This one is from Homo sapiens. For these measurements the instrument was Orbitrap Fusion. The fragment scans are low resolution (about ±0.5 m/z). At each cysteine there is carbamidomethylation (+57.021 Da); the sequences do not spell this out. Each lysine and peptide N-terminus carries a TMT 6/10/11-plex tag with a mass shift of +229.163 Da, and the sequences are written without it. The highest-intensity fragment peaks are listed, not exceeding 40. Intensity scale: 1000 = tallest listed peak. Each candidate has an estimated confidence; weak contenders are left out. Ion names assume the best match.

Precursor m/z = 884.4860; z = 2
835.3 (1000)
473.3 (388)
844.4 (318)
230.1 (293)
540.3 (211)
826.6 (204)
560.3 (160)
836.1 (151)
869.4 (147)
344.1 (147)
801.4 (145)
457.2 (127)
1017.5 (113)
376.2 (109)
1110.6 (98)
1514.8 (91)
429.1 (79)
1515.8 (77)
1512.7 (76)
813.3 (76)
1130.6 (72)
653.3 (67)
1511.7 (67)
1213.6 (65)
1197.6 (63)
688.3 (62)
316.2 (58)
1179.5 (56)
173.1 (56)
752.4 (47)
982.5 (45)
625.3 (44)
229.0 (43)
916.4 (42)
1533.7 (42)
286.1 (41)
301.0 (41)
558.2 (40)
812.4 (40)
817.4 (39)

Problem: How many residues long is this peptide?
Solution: 11 residues.

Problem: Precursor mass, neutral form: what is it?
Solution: Take the m/z, subtract 1.00728, multiply what remains by 2, and you get 1766.957 Da.

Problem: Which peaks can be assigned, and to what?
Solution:
  376.2 y1 +K
  473.3 y2 +P
  560.3 y3 +S
  688.3 y4 +Q
  801.4 y5 +L
  916.4 y6 +D
  1017.5 y7 +T
  1130.6 y8 +L
  344.1 b1 +N
  457.2 b2 +L
  1213.6 y9-98
  540.3 b3-98
  653.3 b4-98
  869.4 b6-98
  982.5 b7-98
  1110.6 b8-98
  1197.6 b9-98
  316.2 a1
  429.1 a2
  835.3 p-98(2+)

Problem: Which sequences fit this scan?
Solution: NLT(+79.97)LTDLQSPK (prob. 90%); or NLTLT(+79.97)DLQSPK (prob. 10%)
Same sequence; the site is what is uncertain.

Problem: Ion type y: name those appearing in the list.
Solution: y1, y2, y3, y4, y5, y6, y7 and y8.

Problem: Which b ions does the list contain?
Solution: b1 and b2.